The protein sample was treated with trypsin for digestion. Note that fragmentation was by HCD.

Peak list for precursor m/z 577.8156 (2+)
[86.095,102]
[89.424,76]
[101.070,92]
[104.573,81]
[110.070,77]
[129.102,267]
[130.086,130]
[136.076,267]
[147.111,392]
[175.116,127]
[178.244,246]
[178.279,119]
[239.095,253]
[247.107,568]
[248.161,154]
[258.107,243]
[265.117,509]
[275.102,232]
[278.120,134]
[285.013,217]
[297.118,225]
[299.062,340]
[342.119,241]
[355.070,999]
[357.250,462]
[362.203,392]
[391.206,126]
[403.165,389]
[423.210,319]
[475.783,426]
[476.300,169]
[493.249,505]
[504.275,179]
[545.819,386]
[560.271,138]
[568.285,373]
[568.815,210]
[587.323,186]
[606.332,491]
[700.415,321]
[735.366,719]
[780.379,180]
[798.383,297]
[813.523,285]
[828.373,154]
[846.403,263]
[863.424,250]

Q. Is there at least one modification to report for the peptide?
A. Yes, this peptide has oxidation on M1.

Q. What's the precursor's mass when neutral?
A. Subtract 1.00728 from the m/z and multiply the result by 2: 1153.617 Da.

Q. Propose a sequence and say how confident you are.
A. M(+15.99)GHLLTEPLK, probability 0.99

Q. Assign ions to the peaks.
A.
* 86.095 = immonium L/I
* 110.070 = immonium H
* 129.102 = y1-H2O
* 130.086 = y1-NH3
* 147.111 = y1
* 278.120 = b3-CH4SO
* 342.119 = b3
* 357.250 = y3
* 391.206 = b4-CH4SO
* 475.783 = y8²⁺
* 568.285 = b5
* 568.815 = prec-H2O²⁺
* 700.415 = y6
* 798.383 = b7

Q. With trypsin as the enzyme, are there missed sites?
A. The peptide contains none.

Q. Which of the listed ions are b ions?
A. b3, b5 and b7.